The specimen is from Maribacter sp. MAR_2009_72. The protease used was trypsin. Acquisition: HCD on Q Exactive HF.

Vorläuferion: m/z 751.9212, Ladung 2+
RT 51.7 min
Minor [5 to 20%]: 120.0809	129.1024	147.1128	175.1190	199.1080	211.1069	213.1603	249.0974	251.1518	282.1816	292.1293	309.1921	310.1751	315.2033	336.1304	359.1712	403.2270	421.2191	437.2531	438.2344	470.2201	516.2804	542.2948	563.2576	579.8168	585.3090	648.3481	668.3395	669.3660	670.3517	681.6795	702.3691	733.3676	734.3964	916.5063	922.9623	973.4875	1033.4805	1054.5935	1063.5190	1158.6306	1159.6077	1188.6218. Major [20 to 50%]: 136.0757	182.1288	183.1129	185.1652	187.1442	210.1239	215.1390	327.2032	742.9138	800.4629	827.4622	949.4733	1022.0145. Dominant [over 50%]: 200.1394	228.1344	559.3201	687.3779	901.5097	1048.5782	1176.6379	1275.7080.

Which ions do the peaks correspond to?
175.1190 is y1 +R | 559.3201 is y5 | 687.3779 is y6 +Q | 800.4629 is y7 +I | 901.5097 is y8 +T | 1048.5782 is y9 +F | 1176.6379 is y10 +Q | 1275.7080 is y11 +V | 228.1344 is b2 +QV | 327.2032 is b3 +V | 542.2948 is y5-NH3 | 669.3660 is y6-H2O | 670.3517 is y6-NH3 | 516.2804 is y9-NH3^2 | 1158.6306 is y10-H2O | 1159.6077 is y10-NH3 | 579.8168 is y10-H2O^2 | 210.1239 is b2-H2O | 211.1069 is b2-NH3 | 309.1921 is b3-H2O | 310.1751 is b3-NH3 | 437.2531 is b4-H2O | 438.2344 is b4-NH3 | 585.3090 is b5-NH3 | 200.1394 is a2 | 742.9138 is precursor-H2O^2 | 187.1442 is int(TI-CO) | 215.1390 is int(TI) | 120.0809 is imm F

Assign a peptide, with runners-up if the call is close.
QVVQFTIQPSSLR
Match probability: 99%

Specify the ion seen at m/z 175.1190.
m/z 175.1190, ion y1, the last residue (R), charge 1+.

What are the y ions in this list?
y1, y5, y6, y7, y8, y9, y10 and y11.

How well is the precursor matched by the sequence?
Theoretical m/z = 751.9199, thus error = +1.7 ppm.